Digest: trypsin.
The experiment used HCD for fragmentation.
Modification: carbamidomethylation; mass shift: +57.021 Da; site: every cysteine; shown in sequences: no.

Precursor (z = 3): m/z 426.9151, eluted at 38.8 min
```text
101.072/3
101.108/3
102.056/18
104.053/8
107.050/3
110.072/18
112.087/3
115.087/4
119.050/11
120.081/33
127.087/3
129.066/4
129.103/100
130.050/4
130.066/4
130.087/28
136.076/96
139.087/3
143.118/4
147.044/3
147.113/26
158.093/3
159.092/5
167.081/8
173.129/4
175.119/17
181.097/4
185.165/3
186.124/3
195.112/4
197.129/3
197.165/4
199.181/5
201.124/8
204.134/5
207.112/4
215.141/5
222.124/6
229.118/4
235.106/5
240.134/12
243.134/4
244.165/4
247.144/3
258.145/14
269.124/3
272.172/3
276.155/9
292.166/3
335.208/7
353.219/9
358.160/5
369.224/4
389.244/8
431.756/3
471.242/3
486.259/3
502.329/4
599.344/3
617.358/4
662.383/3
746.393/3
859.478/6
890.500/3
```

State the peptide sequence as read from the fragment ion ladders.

From precursor m/z 426.9151 and charge 3+, the neutral mass comes to 1277.723 Da.

y series, reading in from the C-terminus, initial value water plus a proton (19.018):
y1 147.113: +128.095 = K
y2 276.155: +129.042 = E
y3 389.244: +113.089 = L/I
y4 502.329: +113.085 = L/I
y6 746.393: +244.064 = maybe D + E; order not shown
y7 859.478: +113.085 = L/I
Delta (MH+ - last y): 419.25 = a stretch of undetermined residues

b series, read from the N-terminus, beginning at a proton (1.007):
b2 292.166: +291.159 = maybe K + Y; order not shown
b(n) 662.383: +370.217 = a stretch of undetermined residues
b(n) 890.500: +228.117 = maybe D + L/I, or E + V; order not shown
The whole peptide (MH+ - H2O) lies 370.22 above the last b ion, matching a stretch of undetermined residues

The complement of y 859.478 lies 128.09 from b 292.166: K
The complement of y 746.393 lies 129.04 from b 662.383: E
The complement of y 502.329 lies 115.03 from b 662.383: D

Together the steps give [291.159 Da]KLEDLLEK, with each open stretch written as its mass. L stands for leucine or isoleucine, which have the same mass.

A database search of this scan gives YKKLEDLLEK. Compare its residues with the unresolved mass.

- YK: calculated 291.158, observed 291.159
Total: 1277.723 Da calculated, 1277.723 Da from the precursor.

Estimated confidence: secure
What each peak is: {"147.113": "y(1)", "276.155": "y(2)", "389.244": "y(3)", "502.329": "y(4)", "746.393": "y(6)", "859.478": "y(7)", "292.166": "b(2)", "662.383": "b(5)", "890.500": "b(7)", "129.103": "y(1)-H2O", "130.087": "y(1)-NH3", "258.145": "y(2)-H2O", "599.344": "y(5)-H2O", "358.160": "internal LED", "471.242": "internal LEDL", "486.259": "internal KLED", "101.108": "immonium K", "102.056": "immonium E", "136.076": "immonium Y"}